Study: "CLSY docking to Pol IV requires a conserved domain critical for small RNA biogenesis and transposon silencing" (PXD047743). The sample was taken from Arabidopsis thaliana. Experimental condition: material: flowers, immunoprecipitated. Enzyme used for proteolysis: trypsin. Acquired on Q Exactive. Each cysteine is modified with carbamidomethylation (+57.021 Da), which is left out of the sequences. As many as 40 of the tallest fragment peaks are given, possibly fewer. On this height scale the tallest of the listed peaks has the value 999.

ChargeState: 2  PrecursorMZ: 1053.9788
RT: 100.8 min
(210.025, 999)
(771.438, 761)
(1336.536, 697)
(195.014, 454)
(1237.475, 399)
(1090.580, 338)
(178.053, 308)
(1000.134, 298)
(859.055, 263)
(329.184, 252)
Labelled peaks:
- 771.438: y7
- 1090.580: y10
- 1237.475: b11
- 1336.536: b12
- 329.184: y3-NH3
Top hit: GDFDGDCLHGYVPQSIQAK (prob. 60%); or another sequence or form (prob. 40%)
Observed mass: 2105.943 Da